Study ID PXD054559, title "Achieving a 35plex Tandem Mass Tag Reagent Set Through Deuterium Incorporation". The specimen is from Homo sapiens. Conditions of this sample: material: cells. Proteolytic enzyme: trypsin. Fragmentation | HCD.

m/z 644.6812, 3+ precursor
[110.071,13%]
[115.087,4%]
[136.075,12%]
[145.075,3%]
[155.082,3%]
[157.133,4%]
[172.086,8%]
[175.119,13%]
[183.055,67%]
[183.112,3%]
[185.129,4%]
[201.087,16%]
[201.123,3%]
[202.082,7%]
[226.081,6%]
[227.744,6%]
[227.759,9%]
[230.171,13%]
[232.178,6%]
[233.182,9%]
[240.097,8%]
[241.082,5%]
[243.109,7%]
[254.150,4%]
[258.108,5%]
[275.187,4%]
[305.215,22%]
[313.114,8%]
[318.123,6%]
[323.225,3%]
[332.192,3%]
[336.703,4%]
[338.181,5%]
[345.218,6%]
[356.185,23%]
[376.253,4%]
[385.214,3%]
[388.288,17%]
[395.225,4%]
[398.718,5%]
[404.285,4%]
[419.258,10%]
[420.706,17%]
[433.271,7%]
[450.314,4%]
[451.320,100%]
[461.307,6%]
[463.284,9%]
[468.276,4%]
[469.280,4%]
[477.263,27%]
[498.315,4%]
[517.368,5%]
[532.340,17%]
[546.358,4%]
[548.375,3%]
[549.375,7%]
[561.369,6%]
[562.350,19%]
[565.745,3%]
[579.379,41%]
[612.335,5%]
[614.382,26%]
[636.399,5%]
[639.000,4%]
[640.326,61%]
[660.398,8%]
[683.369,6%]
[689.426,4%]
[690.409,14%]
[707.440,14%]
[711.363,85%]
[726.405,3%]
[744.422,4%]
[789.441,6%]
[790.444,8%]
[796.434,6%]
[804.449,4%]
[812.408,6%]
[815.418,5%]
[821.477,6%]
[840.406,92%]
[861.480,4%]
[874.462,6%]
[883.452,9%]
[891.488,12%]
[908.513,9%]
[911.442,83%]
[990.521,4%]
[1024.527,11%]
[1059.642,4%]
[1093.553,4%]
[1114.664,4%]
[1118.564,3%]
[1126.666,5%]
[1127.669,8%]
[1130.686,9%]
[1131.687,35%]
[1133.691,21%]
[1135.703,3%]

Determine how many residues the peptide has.
The peptide is 12 residues long.

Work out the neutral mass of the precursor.
Neutral mass: 1931.022 Da; formula: (m/z − 1.00728) × 3.

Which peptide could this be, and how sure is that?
{"(+304.21)-GDYAEALSNQQK(+304.21)": "99%"}

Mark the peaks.
* 451.320 = y1
* 579.379 = y2
* 707.440 = y3
* 821.477 = y4
* 908.513 = y5
* 477.263 = b2
* 640.326 = b3
* 711.363 = b4
* 840.406 = b5
* 911.442 = b6
* 1024.527 = b7
* 561.369 = y2-18
* 562.350 = y2-17
* 689.426 = y3-18
* 690.409 = y3-17
* 804.449 = y4-17
* 891.488 = y5-17
* 1093.553 = b8-18
* 612.335 = a3
* 683.369 = a4
* 812.408 = a5
* 883.452 = a6
* 157.133 = int AL-28
* 183.112 = int LS-18
* 185.129 = int AL
* 201.087 = int AE
* 201.123 = int LS
* 202.082 = int SN
* 243.109 = int NQ
* 136.075 = imm. Y
* 305.215 = whole tag

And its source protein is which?
Clustered mitochondria protein homolog (CLUH, O75153), residues 1034 to 1045.